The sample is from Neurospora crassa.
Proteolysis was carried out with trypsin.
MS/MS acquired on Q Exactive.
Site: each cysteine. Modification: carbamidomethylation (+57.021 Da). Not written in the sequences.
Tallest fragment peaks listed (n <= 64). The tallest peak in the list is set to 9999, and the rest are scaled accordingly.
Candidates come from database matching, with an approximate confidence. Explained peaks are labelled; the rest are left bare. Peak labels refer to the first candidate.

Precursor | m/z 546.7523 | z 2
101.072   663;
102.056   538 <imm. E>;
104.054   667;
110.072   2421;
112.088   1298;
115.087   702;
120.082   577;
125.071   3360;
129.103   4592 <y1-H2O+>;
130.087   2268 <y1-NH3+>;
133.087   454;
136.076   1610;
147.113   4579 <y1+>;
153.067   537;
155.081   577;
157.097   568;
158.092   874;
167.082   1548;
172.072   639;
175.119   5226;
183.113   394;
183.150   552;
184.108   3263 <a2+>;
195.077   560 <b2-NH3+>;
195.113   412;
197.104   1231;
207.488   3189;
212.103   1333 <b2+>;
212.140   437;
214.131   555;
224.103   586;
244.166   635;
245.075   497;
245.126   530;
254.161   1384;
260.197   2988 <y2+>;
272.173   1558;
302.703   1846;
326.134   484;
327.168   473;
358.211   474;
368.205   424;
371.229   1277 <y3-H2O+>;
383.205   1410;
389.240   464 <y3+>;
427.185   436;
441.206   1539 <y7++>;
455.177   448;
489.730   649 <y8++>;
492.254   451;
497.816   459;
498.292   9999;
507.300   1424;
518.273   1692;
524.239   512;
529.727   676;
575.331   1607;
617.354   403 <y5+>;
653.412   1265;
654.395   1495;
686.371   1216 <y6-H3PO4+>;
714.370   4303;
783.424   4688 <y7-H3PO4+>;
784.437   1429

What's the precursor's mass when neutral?
Neutral mass = 2 × (m/z − 1.00728) = 1091.490 Da.

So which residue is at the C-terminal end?
Lysine [K].

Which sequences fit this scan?
1) NPPS(ph)LDELK: very strong, 99%